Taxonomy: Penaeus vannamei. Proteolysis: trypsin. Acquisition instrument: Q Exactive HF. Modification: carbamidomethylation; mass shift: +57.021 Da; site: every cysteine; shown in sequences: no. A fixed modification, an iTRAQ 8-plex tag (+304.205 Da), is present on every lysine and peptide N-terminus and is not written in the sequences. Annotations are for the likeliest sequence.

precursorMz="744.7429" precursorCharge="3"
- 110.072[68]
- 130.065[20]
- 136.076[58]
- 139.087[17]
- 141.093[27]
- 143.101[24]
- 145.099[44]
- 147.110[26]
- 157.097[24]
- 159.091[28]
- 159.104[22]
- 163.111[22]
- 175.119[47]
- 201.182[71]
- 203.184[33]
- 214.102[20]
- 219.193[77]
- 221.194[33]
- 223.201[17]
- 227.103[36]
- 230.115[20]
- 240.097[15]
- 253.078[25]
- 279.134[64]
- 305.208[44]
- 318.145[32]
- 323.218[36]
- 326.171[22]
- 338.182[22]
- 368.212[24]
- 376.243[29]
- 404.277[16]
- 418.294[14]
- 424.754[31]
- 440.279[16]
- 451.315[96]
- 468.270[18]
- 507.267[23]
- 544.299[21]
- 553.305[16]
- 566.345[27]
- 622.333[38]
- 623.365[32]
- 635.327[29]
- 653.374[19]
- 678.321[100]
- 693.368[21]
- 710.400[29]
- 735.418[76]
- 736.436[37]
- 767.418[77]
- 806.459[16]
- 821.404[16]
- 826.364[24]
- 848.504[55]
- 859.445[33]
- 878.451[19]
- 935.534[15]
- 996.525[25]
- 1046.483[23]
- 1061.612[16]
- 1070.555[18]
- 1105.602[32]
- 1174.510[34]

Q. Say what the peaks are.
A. 451.32 is y1 +K, 566.35 is y2 +D, 653.37 is y3 +S, 710.40 is y4 +G, 767.42 is y5 +G, 996.53 is y7 +TQ, 622.33 is b3 +TSE, 735.42 is b4 +L, 848.50 is b5 +I, 935.53 is b6 +S, 693.37 is y4-NH3, 878.45 is y6-NH3, 1105.60 is b8-H2O

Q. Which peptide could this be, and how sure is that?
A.
#1 TSELISTSITQGGSDK (99%)

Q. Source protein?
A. FCH domain only protein 2 (C7M84_012990, A0A3R7NWP5), residues 22 to 37.